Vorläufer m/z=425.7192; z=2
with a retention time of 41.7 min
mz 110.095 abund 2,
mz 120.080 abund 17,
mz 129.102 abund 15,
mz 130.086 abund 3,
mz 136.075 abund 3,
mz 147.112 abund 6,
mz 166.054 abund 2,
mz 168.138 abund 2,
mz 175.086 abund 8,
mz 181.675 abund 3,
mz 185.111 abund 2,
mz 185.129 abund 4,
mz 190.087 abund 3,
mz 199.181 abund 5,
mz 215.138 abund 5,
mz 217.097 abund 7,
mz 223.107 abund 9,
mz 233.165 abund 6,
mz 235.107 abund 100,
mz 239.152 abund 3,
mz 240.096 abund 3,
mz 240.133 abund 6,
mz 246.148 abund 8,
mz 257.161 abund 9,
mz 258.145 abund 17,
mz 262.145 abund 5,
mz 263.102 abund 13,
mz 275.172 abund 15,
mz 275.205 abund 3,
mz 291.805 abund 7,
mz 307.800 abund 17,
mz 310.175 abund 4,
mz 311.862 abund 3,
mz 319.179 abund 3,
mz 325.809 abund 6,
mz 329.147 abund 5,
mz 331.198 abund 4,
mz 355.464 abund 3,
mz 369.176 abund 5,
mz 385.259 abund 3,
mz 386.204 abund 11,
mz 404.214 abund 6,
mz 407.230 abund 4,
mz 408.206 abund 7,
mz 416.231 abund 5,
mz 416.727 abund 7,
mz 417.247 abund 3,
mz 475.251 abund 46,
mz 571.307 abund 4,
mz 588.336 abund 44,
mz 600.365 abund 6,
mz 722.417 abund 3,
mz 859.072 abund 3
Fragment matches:
147.112 y1+ +K
275.172 y2+ +Q
404.214 y3+ +E
475.251 y4+ +A
588.336 y5+ +I
263.102 b2+ +DF
129.102 y1-H2O+
130.086 y1-NH3+
257.161 y2-H2O+
258.145 y2-NH3+
386.204 y3-H2O+
571.307 y5-NH3+
235.107 a2+
185.129 int(IA)
329.147 int(AEQ)
120.080 Imm-F
Proposed sequence: DFIAEQK - 98%
Modifications: none | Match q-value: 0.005 | Order not shown by the fragments: D1-F2

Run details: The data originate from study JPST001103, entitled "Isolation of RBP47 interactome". The sample analysed here came from Arabidopsis thaliana. Sample details: material: leaf; extract: anti-GFP immunoprecipitate, on-bead tryptic digest. Digestion was done with trypsin. Acquired on LTQ Orbitrap.